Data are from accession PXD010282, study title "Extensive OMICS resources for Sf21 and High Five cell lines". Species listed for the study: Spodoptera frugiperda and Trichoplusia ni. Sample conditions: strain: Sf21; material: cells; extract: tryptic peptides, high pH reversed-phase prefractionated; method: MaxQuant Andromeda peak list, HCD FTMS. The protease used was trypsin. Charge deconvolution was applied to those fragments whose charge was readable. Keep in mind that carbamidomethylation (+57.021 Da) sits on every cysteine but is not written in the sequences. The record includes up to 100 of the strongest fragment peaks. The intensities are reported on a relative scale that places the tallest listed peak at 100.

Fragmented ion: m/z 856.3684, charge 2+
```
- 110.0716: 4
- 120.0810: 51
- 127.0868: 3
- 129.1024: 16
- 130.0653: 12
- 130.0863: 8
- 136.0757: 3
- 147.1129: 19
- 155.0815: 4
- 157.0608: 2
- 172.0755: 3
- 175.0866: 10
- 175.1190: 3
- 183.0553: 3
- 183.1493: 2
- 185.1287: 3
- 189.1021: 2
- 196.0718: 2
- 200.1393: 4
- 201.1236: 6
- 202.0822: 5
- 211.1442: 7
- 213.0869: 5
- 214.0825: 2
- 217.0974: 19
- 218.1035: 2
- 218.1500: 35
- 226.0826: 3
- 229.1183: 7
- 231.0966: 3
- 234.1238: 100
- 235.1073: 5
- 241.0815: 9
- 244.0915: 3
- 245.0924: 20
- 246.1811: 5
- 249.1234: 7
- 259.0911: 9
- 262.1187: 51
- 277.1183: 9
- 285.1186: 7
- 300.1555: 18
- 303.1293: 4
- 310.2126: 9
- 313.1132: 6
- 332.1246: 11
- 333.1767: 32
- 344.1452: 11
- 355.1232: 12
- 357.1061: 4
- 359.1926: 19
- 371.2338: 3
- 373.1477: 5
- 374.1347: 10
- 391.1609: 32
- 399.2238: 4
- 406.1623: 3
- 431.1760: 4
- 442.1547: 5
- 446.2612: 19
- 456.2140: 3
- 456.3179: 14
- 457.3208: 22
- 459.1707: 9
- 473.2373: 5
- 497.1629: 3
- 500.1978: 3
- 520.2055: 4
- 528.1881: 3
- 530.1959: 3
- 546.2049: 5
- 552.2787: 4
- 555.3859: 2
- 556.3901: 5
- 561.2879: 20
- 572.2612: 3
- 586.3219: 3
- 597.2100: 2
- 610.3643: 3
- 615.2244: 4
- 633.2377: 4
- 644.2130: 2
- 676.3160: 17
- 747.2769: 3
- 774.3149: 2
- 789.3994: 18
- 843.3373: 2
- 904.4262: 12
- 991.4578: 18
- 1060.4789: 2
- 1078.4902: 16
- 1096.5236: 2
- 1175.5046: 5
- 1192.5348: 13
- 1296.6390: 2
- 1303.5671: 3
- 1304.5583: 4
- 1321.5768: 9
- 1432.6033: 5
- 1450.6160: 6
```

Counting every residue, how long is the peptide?
15 residues.

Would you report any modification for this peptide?
Modifications to report: none.

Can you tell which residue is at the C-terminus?
That is lysine (K).

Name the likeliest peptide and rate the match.
- NFEENSSDLDDIDAK (almost certain, 99%)

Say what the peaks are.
[(120.0810, "F immonium"), (129.1024, "y1-H2O+"), (130.0863, "y1-NH3+"), (147.1129, "y1+"), (200.1393, "y2-H2O+"), (201.1236, "y2-NH3+"), (202.0822, "internal NS"), (218.1500, "y2+"), (226.0826, "internal EN-H2O"), (229.1183, "internal DL"), (231.0966, "internal EE-CO"), (234.1238, "a2+"), (241.0815, "internal EE-H2O"), (244.0915, "internal EN"), (245.0924, "b2-NH3+"), (249.1234, "internal FE-CO"), (259.0911, "internal EE"), (262.1187, "b2+"), (277.1183, "internal FE"), (300.1555, "internal IDA"), (333.1767, "y3+"), (344.1452, "internal DLD"), (373.1477, "b3-H2O+"), (374.1347, "b3-NH3+"), (391.1609, "b3+"), (406.1623, "internal FEE"), (431.1760, "internal SDLD"), (446.2612, "y4+"), (459.1707, "internal DLDD"), (520.2055, "b4+"), (561.2879, "y5+"), (676.3160, "y6+"), (789.3994, "y7+"), (904.4262, "y8+"), (991.4578, "y9+"), (1060.4789, "y10-H2O+"), (1078.4902, "y10+"), (1175.5046, "y11-NH3+"), (1192.5348, "y11+"), (1303.5671, "y12-H2O+"), (1304.5583, "y12-NH3+"), (1321.5768, "y12+"), (1432.6033, "y13-H2O+"), (1450.6160, "y13+")]

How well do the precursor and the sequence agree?
Calculated m/z 856.3683 implies an error of +0.1 ppm.

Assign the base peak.
The ion a2+ gives the peak at m/z 234.1238; it corresponds to the first 2 residues (NF), charge 1+, minus CO.